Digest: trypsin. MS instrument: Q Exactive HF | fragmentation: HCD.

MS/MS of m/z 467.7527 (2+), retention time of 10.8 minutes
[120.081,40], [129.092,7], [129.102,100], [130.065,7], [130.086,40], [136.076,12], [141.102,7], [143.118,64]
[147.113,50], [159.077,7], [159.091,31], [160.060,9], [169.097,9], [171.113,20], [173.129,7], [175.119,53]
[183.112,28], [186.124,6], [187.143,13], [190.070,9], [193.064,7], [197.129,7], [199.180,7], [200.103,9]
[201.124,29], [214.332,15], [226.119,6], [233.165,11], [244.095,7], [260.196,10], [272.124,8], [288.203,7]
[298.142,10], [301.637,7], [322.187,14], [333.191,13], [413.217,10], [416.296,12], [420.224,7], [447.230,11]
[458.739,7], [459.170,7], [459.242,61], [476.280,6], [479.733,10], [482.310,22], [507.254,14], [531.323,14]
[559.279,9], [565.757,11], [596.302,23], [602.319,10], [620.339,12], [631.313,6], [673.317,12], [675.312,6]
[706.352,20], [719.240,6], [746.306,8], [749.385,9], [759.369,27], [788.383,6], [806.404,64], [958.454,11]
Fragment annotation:
| m/z | ion |
|---|---|
| 147.113 | y1 +K |
| 333.191 | y2 +W |
| 420.224 | y3 +S |
| 507.254 | y4 +S |
| 620.339 | y5 +I |
| 749.385 | y6 +E |
| 806.404 | y7 +G |
| 186.124 | b2 +KG |
| 602.319 | b6 |
| 788.383 | b7 +W |
| 129.102 | y1-H2O |
| 130.086 | y1-NH3 |
| 169.097 | b2-NH3 |
| 298.142 | b3-NH3 |
| 459.242 | precursor-NH3^2 |
| 159.091 | imm W |
Peptide: KGEISSWK (confident, 99%)
Share of listed intensity explained: 40%
Cleavages seen: 7 of 7
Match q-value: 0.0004
Measured neutral mass: 933.491 Da